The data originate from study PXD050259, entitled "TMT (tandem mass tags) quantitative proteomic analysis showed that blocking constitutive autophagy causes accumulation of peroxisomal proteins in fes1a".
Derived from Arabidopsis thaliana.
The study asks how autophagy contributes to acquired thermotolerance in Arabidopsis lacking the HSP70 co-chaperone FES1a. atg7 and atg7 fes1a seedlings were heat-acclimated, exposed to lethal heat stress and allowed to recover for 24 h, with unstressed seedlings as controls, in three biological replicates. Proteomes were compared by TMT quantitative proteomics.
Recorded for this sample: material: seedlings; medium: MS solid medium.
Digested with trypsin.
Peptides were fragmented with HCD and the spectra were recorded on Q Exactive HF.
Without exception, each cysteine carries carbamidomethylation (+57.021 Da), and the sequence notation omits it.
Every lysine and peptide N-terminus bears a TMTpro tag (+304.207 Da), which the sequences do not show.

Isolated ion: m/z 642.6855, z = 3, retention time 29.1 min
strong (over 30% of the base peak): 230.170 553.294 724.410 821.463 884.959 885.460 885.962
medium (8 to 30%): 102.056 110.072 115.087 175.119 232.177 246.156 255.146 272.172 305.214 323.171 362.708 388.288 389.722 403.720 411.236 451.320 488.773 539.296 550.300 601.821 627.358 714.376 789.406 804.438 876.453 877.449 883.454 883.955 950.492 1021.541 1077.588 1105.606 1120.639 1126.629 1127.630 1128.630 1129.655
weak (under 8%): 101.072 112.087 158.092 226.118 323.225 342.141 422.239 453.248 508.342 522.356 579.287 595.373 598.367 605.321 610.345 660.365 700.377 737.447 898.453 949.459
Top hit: SREEVAEPPQVQPR (almost certain, 99%)
Elemental formula: C76[13C]7H137N23[15N]2O27
Theoretical neutral mass: 1925.0291 Da
Precursor error: +2.9 ppm
Matched intensity: 48%
Bond coverage: 9 of 13
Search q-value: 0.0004
Order not shown by the fragments: S1-E4, V11-Q12
Matched peaks:
101.072: imm(Q)
102.056: imm(E)
112.087: imm(R-NH3)
158.092: y1-NH3
175.119: y1
226.118: internal PQ
255.146: y2-NH3
272.172: y2
305.214: whole tag
323.171: internal PPQ
362.708: y6++
403.720: b4++
411.236: y7++
422.239: internal PPQV
453.248: internal PQVQ
488.773: b6++
550.300: internal PPQVQ
553.294: b7++
601.821: b8++
627.358: y5
660.365: b3-NH3
714.376: b10++
724.410: y6
789.406: b4-NH3
804.438: y7-NH3
821.463: y7
1021.541: y9